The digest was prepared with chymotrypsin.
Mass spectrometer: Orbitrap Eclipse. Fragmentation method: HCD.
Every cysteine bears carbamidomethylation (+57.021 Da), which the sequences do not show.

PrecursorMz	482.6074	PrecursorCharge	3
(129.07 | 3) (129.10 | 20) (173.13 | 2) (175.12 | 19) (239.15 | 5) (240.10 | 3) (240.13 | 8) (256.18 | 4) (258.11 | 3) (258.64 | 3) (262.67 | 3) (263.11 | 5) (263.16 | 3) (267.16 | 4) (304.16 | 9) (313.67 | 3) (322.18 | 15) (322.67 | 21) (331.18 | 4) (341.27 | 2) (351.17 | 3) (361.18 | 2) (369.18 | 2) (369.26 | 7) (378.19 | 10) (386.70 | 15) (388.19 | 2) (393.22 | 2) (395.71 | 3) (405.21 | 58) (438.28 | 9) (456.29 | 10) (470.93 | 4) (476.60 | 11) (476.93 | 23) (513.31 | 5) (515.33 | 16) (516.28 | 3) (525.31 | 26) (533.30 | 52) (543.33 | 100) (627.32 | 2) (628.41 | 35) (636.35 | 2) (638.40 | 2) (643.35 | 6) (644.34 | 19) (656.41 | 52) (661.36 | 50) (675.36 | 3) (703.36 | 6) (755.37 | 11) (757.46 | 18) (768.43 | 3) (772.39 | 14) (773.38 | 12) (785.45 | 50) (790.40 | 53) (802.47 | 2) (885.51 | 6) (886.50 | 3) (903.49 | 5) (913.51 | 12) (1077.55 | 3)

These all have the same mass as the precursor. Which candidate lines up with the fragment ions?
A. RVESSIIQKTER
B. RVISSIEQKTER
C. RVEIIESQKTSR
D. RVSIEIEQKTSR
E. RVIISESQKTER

B: RVISSIEQKTER.

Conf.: 0.99
Matched peaks: 543.33 [b5+] | 405.21 [y3+] | 790.40 [y6+] | 656.41 [b6+] | 533.30 [y4+] | 661.36 [y5+] | 785.45 [b7+] | 628.41 [a6+] | 525.31 [b5-H2O+] | 476.93 [precursor-NH3+++] | 322.67 [y5-NH3++] | 175.12 [y1+] | 644.34 [y5-NH3+] | 757.46 [a7+] | 515.33 [a5+] | 322.18 [y5-H2O++] | 386.70 [y6-H2O++] | 772.39 [y6-H2O+] | 913.51 [b8+] | 773.38 [y6-NH3+] | 476.60 [precursor-H2O+++] | 456.29 [b4+] | 438.28 [b4-H2O+] | 304.16 [y2+] | 369.26 [b3+] | 643.35 [y5-H2O+] | 885.51 [a8+] | 239.15 [b2-NH3+] | 903.49 [y7+] | 267.16 [y4++] | 331.18 [y5++] | 256.18 [b2+] | 240.10 [internal-EQ-H2O] | 1077.55 [y9+] | 516.28 [y4-NH3+] | 768.43 [b7-NH3+] | 258.64 [y4-NH3++] | 263.16 [b5-H2O++] | 395.71 [y6++] | 258.11 [internal-EQ] | 341.27 [a3+] | 638.40 [b6-H2O+] | 636.35 [b11++] | 388.19 [y3-NH3+]